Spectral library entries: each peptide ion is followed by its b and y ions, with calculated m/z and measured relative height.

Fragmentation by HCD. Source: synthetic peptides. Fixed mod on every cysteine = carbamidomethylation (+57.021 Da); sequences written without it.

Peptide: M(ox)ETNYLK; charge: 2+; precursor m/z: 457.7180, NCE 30
147.113|100 "y1"
260.197|39 "y2"
277.085|20 "b2"
319.679|3 "y5²⁺"
378.133|3 "b3"
423.260|16 "y3"
492.176|7 "b4"
537.303|22 "y4"
638.351|74 "y5"
655.239|13 "b5"
767.393|31 "y6"

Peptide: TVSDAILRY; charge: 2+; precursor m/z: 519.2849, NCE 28
201.123|24 "b2"
288.155|2 "b3"
338.182|2 "y2"
451.266|6 "y3"
564.350|6 "y4"
635.388|11 "y5"
750.414|8 "y6"
837.446|100 "y7"
936.515|1 "y8"

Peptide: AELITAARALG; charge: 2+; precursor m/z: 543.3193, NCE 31
189.123|6 "y2"
201.087|48 "b2"
260.160|2 "y3"
314.171|51 "b3"
330.195|1 "y7²⁺"
413.743|3 "b8²⁺"
416.262|4 "y4"
427.255|4 "b4"
449.261|1 "b9²⁺"
487.299|12 "y5"
528.303|3 "b5"
558.336|24 "y6"
659.383|100 "y7"
772.468|36 "y8"
826.478|3 "b8"
885.552|18 "y9"
897.515|9 "b9"

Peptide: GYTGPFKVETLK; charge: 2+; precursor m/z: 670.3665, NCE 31
147.113|45 "y1"
221.092|44 "b2"
260.197|17 "y2"
322.140|12 "b3"
361.245|18 "y3"
379.161|5 "b4"
432.763|2 "y7²⁺"
481.289|42 "y8²⁺"
490.287|10 "y4"
509.800|64 "y9²⁺"
540.772|2 "b10²⁺"
560.324|100 "y10²⁺"
589.356|22 "y5"
623.282|3 "b6"
641.856|13 "y11²⁺"
717.451|16 "y6"
751.377|3 "b7"
850.446|9 "b8"
864.519|10 "y7"
961.572|41 "y8"
979.488|12 "b9"
1018.593|50 "y9"
1080.536|17 "b10"
1119.641|31 "y10"
1193.620|13 "b11"

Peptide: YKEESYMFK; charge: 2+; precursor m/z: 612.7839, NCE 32
147.113|23 "y1"
292.166|25 "b2"
294.181|31 "y2"
421.208|13 "b3"
425.222|15 "y3"
531.252|48 "y8²⁺"
550.251|3 "b4"
588.285|7 "y4"
637.283|3 "b5"
675.317|17 "y5"
800.346|5 "b6"
804.360|24 "y6"
931.387|6 "b7"
933.402|100 "y7"
1061.497|10 "y8"
1078.455|3 "b8"

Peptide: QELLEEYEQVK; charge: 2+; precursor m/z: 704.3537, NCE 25
147.113|15 "y1"
246.181|11 "y2"
258.108|39 "b2"
371.193|33 "b3"
374.240|11 "y3"
484.277|9 "b4"
503.282|14 "y4"
519.261|10 "y8²⁺"
575.803|5 "y9²⁺"
613.319|4 "b5"
666.346|37 "y5"
742.362|2 "b6"
795.388|60 "y6"
905.425|3 "b7"
924.431|100 "y7"
1034.468|1 "b8"
1037.515|49 "y8"
1150.599|42 "y9"
1162.526|1 "b9"
1261.595|2 "b10"
1279.642|4 "y10"

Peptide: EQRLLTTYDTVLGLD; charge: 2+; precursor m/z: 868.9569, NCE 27
134.045|4 "y1"
247.129|33 "y2"
304.150|22 "y3"
414.210|6 "b3"
417.234|53 "y4"
516.303|6 "y5"
527.294|5 "b4"
560.785|15 "b9²⁺"
611.309|100 "b10²⁺"
640.378|33 "b5"
660.843|27 "b11²⁺"
717.385|21 "b12²⁺"
732.377|5 "y7"
741.425|16 "b6"
745.896|32 "b13²⁺"
802.438|5 "b14²⁺"
842.473|17 "b7"
1005.536|18 "b8"
1120.563|26 "b9"
1221.611|29 "b10"
1320.679|79 "b11"
1433.763|36 "b12"
1490.785|28 "b13"

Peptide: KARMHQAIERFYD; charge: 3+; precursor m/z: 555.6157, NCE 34
134.045|19 "y1"
200.139|2 "b2"
297.108|14 "y2"
312.674|100 "b5²⁺"
356.240|8 "b3"
376.703|69 "b6²⁺"
412.221|65 "b7²⁺"
421.706|3 "y6²⁺"
444.177|2 "y3"
468.763|11 "b8²⁺"
487.281|7 "b4"
521.254|2 "y8²⁺"
533.285|4 "b9²⁺"
589.783|5 "y9²⁺"
600.278|22 "y4"
611.335|10 "b10²⁺"
624.340|56 "b5"
684.870|6 "b11²⁺"
729.320|52 "y5"
733.354|12 "y11²⁺"
752.398|12 "b6"
766.401|4 "b12²⁺"
768.872|56 "y12²⁺"
823.436|4 "b7"
842.404|68 "y6"
913.441|77 "y7"
936.520|1 "b8"
1041.500|14 "y8"